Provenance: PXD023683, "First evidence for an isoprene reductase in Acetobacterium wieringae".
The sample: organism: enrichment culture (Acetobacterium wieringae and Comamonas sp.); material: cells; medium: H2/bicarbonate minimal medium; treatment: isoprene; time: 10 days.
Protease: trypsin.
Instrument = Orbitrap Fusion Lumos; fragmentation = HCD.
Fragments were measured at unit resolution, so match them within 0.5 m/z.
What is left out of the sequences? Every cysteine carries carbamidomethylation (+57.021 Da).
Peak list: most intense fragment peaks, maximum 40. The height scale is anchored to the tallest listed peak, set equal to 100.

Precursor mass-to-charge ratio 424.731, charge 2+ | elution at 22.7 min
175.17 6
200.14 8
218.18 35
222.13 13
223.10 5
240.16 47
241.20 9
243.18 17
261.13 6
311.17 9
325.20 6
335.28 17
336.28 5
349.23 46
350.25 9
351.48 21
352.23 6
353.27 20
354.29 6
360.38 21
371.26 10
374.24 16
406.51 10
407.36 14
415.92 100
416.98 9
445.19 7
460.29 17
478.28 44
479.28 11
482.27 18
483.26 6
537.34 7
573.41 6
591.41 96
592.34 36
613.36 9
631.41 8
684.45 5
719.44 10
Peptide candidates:
  EKLEMAK	99%
Modifications: none | Formula: C36H65N9O12S | Calculated monoisotopic mass: 847.4473 Da | Share of listed intensity explained: 68% | Backbone bonds with an ion: 5 of 6 | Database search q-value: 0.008 | Measured neutral mass: 847.447 Da | Residues whose order the peaks leave open: A6-K7
Identified fragments: 200.14 [y2-H2O], 218.18 [y2], 349.23 [y3], 350.25 [y3 isotope], 353.27 [b3-H2O], 360.38 [y6++], 371.26 [b3], 415.92 [prec-H2O++], 460.29 [y4-H2O], 478.28 [y4], 479.28 [y4 isotope], 482.27 [b4-H2O], 573.41 [y5-H2O], 591.41 [y5], 592.34 [y5 isotope], 613.36 [b5-H2O], 631.41 [b5], 684.45 [b6-H2O], 719.44 [y6]